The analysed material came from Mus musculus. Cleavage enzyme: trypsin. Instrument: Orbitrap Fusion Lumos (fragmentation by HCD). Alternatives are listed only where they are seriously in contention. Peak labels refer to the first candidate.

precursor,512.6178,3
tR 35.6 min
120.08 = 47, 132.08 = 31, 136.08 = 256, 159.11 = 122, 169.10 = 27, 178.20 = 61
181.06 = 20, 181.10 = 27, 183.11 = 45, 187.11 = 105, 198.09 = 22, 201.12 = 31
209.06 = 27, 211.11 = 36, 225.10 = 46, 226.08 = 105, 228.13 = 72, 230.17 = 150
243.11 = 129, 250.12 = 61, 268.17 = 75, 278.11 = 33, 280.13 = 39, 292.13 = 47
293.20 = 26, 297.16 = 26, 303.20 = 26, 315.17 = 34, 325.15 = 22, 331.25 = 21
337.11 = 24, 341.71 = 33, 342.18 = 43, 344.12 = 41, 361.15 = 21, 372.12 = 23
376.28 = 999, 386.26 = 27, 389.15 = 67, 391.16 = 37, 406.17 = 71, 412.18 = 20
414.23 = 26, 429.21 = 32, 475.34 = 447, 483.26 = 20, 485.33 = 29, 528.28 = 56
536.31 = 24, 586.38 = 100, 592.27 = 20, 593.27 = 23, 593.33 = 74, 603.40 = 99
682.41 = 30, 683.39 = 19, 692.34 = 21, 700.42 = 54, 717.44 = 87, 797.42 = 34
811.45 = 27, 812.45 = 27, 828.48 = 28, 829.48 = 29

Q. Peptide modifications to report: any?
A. Yes, modified as follows: a TMT 6/10/11-plex tag on K11.

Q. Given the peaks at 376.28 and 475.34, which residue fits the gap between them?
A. The difference is 99.06, which corresponds to valine (V), residue mass 99.07.

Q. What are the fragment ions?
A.
136.08 → imm Y
159.11 → a2
169.10 → b2-H2O
187.11 → b2
228.13 → internal VQ
230.17 → cleaved tag
243.11 → internal QN
250.12 → internal NY-CO
268.17 → b3-H2O
278.11 → internal NY
292.13 → internal YQ
297.16 → internal SVQ-H2O
315.17 → internal SVQ
342.18 → internal VQN
376.28 → y1
406.17 → internal QNY
414.23 → b4
429.21 → internal SVQN
475.34 → y2
528.28 → b5
586.38 → y3-NH3
603.40 → y3
700.42 → y4-NH3
717.44 → y4
828.48 → y5-NH3
829.48 → y5-NH3+i

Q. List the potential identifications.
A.
#1 VSVQNYQNQVK(tmt) (99%)

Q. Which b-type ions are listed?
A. b2, b4 and b5.

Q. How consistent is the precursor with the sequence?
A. Expected m/z 512.6175; deviation +0.6 ppm.

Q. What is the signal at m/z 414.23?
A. The peak at m/z 414.23 comes from b4, that is, the first 4 residues (VSVQ), charge 1+.